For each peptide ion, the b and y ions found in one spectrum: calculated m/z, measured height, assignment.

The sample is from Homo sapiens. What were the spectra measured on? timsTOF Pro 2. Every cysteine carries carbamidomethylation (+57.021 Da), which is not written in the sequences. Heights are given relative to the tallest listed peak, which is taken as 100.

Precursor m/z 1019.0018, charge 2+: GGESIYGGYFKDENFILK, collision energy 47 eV
244.093 / 100 (b3) | 260.197 / 39 (y2) |
331.125 / 88 (b4) | 634.392 / 35 (y5) |
721.315 / 40 (b8) | 763.435 / 52 (y6) |
1006.557 / 51 (y8) | 1373.710 / 30 (y11) |
1430.731 / 23 (y12)

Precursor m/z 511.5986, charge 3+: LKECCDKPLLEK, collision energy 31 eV
371.229 / 21 (b3) | 389.239 / 64 (y3) |
502.324 / 100 (y4) | 531.260 / 58 (b4) |
581.783 / 79 (y9^2+) | 599.376 / 67 (y5) |
629.320 / 72 (b10^2+) | 646.305 / 55 (y10^2+) |
693.841 / 71 (b11^2+) | 710.352 / 83 (y11^2+) |
727.471 / 58 (y6) | 842.498 / 69 (y7) |
1162.559 / 49 (y9)

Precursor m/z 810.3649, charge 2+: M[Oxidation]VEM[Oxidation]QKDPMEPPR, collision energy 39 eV
369.224 / 27 (y3) | 498.267 / 20 (y4) |
523.189 / 90 (b4) | 726.360 / 58 (y6) |
841.387 / 100 (y7) | 894.370 / 49 (b7)

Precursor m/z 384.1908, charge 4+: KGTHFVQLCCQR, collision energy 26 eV
286.153 / 65 (b5^2+) | 303.178 / 86 (y2) |
399.716 / 100 (b7^2+) | 424.230 / 75 (b4) |
463.208 / 67 (y3) | 482.229 / 91 (y7^2+) |
571.299 / 72 (b5) | 616.289 / 42 (b10^2+) |
623.239 / 74 (y4) | 670.367 / 47 (b6) |
736.323 / 58 (y5) | 798.426 / 63 (b7)

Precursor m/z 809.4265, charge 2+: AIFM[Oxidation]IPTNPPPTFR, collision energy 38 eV
332.197 / 57 (b3) | 479.232 / 79 (b4) |
520.288 / 54 (y4) | 592.316 / 64 (b5) |
617.341 / 100 (y5) | 714.393 / 48 (y6) |
828.436 / 73 (y7) | 904.460 / 82 (b8) |
929.484 / 36 (y8) | 1026.537 / 50 (y9)

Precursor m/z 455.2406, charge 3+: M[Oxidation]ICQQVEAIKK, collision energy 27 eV
275.208 / 47 (y2) | 388.292 / 42 (y3) |
421.157 / 83 (b3) | 459.329 / 36 (y4) |
549.216 / 48 (b4) | 552.298 / 68 (y9^2+) |
588.372 / 100 (y5) | 677.275 / 64 (b5) |
687.440 / 35 (y6) | 776.343 / 49 (b6) |
815.499 / 52 (y7)

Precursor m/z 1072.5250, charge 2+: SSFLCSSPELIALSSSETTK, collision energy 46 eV
322.140 / 74 (b3) | 349.208 / 50 (y3) |
565.283 / 53 (y5) | 595.254 / 26 (b5) |
739.347 / 47 (y7) | 923.468 / 100 (y9)

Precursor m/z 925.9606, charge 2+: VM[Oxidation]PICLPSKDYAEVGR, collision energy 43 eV
457.248 / 47 (b4) | 617.279 / 44 (b5) |
694.352 / 100 (y6) | 730.363 / 67 (b6) |
809.379 / 71 (y7) | 1121.559 / 38 (y10)

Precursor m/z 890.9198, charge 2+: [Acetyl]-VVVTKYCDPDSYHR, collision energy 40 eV
312.178 / 22 (y2) | 569.366 / 72 (b5) |
774.353 / 69 (y6) | 892.460 / 100 (b7) |
1007.487 / 97 (b8) | 1049.411 / 99 (y8) |
1212.474 / 67 (y9)

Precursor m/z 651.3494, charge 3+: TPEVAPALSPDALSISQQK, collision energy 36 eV
275.171 / 48 (y2) | 328.150 / 66 (b3) |
403.230 / 39 (y3) | 427.219 / 34 (b4) |
490.262 / 22 (y4) | 498.256 / 44 (b5) |
543.793 / 36 (y10^2+) | 587.309 / 32 (y11^2+) |
595.309 / 25 (b6) | 603.346 / 26 (y5) |
643.851 / 41 (y12^2+) | 666.346 / 41 (b7) |
690.378 / 54 (y6) | 779.430 / 27 (b8) |
803.462 / 28 (y7) | 866.462 / 100 (b9) |
874.499 / 26 (y8) | 877.470 / 10 (y17^2+) |
989.526 / 25 (y9) | 1078.542 / 18 (b11) |
1086.579 / 25 (y10) | 1149.579 / 17 (b12)

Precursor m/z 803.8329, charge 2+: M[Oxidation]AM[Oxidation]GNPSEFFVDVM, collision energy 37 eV
249.127 / 98 (y2) | 364.154 / 100 (y3) |
463.222 / 51 (y4) | 537.180 / 37 (b5) |
610.291 / 76 (y5) | 634.232 / 64 (b6) |
850.307 / 59 (b8) | 997.375 / 7 (b9) |
1144.444 / 79 (b10) | 1243.512 / 41 (b11) |
1358.539 / 47 (b12) | 1457.608 / 49 (b13)

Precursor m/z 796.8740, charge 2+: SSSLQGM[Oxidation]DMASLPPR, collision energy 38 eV
369.224 / 100 (y3) | 375.187 / 29 (b4) |
482.309 / 28 (y4) | 503.246 / 39 (b5) |
560.267 / 33 (b6) | 569.341 / 32 (y5) |
640.378 / 38 (y6) | 707.303 / 27 (b7) |
771.418 / 41 (y7) | 886.445 / 17 (y8) |
1024.407 / 27 (b10) | 1090.502 / 30 (y10) |
1218.561 / 11 (y11) | 1224.524 / 18 (b12)

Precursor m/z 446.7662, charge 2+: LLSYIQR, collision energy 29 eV
227.175 / 13 (b2) | 303.178 / 25 (y2) |
416.262 / 34 (y3) | 477.271 / 7 (b4) |
579.325 / 15 (y4) | 666.357 / 100 (y5) |
779.441 / 14 (y6)